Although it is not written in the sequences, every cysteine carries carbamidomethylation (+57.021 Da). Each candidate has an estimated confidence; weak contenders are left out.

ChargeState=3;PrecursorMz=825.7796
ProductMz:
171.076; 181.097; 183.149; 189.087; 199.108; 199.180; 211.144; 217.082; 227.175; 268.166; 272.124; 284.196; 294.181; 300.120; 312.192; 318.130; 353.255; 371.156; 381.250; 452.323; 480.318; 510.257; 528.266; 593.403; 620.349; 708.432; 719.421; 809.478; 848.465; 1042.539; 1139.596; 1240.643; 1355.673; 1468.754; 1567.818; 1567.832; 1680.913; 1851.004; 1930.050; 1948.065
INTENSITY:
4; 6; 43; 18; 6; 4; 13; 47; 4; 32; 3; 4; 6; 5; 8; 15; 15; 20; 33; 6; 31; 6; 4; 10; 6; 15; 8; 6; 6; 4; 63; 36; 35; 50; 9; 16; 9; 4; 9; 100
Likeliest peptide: SETPIPGLLVIDTPGHEVFANLR
Conf.: 99%
Could also be: n/a
Formula: C112H179N29O34; Calculated monoisotopic mass: 2474.3169 Da; Error: +0.0 ppm; Explained intensity: 91%; Cleavages seen: 14 of 22; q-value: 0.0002; Protein match: Probable translation initiation factor IF-2 (aIF-2, A0A060HQ01); Location: 66-88; Organism: Nitrososphaera viennensis; Precursor neutral mass: 2474.317 Da; Stretches of unproven order: S1-E2, P4-I5, G7-L8, G15-H16, F19-R23
Ion assignments:
m/z 1948.065: y18
m/z 1139.596: y10
m/z 1468.754: y13
m/z 217.082: b2
m/z 183.149: internal PI-CO
m/z 1240.643: y11
m/z 1355.673: y12
m/z 381.250: internal IPGL
m/z 268.166: internal IPG
m/z 480.318: internal PGLLV
m/z 371.156: internal DTPG
m/z 189.087: a2
m/z 318.130: b3
m/z 211.144: internal PI
m/z 593.403: internal PGLLVI
m/z 1680.913: y15
m/z 1567.818: y14
m/z 1930.050: y18-H2O
m/z 719.421: y6
m/z 312.192: internal TPI
m/z 510.257: b5-H2O
m/z 294.181: internal TPI-H2O
m/z 199.108: internal TP
m/z 848.465: y7
m/z 620.349: y5
m/z 181.097: internal TP-H2O
m/z 300.120: b3-H2O
m/z 1042.539: y9
m/z 528.266: b5
m/z 199.180: internal LL-CO
m/z 1851.004: y17
m/z 284.196: internal GLL
m/z 227.175: internal LL

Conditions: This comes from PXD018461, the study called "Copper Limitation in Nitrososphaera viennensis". The sample was taken from Nitrososphaera viennensis EN76. Sample details: strain: EN76; material: cells; treatment: copper limitation (TETA chelator); time: 13 days; extract: TRIzol protein extract. The digestion used trypsin. What were the spectra measured on? Q Exactive Plus. Fragment m/z values are singly charged equivalents where a charge could be assigned, and as recorded otherwise.